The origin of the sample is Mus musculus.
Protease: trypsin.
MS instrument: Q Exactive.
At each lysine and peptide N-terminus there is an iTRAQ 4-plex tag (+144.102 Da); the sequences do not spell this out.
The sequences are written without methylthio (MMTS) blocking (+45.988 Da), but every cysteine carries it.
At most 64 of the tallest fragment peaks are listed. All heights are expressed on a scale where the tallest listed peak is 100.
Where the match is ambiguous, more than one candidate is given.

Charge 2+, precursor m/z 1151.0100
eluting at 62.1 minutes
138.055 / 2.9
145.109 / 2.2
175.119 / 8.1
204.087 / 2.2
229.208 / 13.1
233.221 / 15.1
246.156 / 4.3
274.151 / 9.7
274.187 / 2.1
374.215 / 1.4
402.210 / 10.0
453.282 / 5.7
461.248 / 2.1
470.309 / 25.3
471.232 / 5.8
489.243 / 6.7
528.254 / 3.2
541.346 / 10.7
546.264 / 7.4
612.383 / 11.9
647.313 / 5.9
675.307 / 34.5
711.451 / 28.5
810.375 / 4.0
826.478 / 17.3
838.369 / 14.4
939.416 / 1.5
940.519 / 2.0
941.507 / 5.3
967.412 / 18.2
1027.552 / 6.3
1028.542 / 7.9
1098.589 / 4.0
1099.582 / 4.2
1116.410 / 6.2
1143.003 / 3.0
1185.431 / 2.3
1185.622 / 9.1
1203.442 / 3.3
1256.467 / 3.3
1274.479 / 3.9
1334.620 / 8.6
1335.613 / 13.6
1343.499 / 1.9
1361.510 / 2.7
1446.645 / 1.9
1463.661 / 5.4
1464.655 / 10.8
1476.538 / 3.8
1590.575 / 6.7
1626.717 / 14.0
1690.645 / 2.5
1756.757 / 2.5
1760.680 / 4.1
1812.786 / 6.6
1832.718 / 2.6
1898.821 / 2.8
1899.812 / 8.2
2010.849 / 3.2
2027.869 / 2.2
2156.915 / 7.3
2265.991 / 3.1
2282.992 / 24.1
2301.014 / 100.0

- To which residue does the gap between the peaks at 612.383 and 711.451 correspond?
  The peaks are 99.068 apart, matching valine (V) with residue mass 99.068.

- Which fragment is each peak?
  175.119 y1+, 274.187 y2+, 470.309 y4+, 541.346 y5+, 612.383 y6+, 711.451 y7+, 826.478 y8+, 940.519 y9+, 1027.552 y10+, 1098.589 y11+, 1185.622 y12+, 1334.620 y13+, 1463.661 y14+, 1626.717 y15+, 1812.786 y17+, 1899.812 y18+, 274.151 b1+, 402.210 b2+, 489.243 b3+, 546.264 b4+, 675.307 b5+, 838.369 b6+, 967.412 b7+, 1116.410 b8+, 1203.442 b9+, 1274.479 b10+, 1361.510 b11+, 1590.575 b13+, 1760.680 b15+, 453.282 y4-NH3+, 1446.645 y14-NH3+, 471.232 b3-H2O+, 528.254 b4-H2O+, 1185.431 b9-H2O+, 1256.467 b10-H2O+, 1343.499 b11-H2O+, 246.156 a1+, 374.215 a2+, 461.248 a3+, 647.313 a5+, 810.375 a6+, 939.416 a7+, 2301.014 precursor+, 145.109 intact tag, 1335.613 y13+ M+1

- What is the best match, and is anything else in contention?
  EQSGEYECSASNDVAAPVVR (fairly high, 90%)

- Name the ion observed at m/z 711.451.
  That's y7+ at m/z 711.451, in other words the last 7 residues (VAAPVVR), charge 1+.